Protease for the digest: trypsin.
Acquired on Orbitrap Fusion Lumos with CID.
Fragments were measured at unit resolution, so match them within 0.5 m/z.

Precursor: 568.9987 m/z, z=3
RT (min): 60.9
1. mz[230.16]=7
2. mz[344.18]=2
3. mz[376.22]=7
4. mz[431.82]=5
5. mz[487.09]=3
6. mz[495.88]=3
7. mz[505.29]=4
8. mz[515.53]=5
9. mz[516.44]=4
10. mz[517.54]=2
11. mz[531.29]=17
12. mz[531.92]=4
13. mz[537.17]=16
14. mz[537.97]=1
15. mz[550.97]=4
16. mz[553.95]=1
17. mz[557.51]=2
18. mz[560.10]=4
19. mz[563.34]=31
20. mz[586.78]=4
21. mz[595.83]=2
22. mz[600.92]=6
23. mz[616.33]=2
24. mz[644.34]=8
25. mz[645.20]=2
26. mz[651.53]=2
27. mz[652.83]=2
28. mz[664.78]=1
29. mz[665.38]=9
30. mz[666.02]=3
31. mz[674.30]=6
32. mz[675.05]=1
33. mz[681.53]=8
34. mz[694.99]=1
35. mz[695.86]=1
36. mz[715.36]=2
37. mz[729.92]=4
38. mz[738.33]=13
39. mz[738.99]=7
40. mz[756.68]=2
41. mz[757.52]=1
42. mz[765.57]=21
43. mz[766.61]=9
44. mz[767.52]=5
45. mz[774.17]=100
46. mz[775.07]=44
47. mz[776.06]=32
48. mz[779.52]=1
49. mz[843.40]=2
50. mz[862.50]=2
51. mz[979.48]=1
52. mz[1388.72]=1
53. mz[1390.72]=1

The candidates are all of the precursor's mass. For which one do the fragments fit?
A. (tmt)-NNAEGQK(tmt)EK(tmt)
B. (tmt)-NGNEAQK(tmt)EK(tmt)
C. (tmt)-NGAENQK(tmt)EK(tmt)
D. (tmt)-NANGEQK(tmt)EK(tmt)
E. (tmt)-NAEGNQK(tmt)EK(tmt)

Best fit: B
Ion matches (b and y): 11 for A, 16 for B, 12 for C, 13 for D and 11 for E.

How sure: 99%
What each peak is: 376.22 (y1) | 505.29 (y2) | 431.82 (y3^2) | 495.88 (y4^2) | 531.29 (y5^2) | 681.53 (y8^2) | 644.34 (b4) | 715.36 (b5) | 843.40 (b6) | 600.92 (b7^2) | 665.38 (b8^2) | 586.78 (y6-H2O^2) | 563.34 (p-H2O^3) | 645.20 (b4 iso1)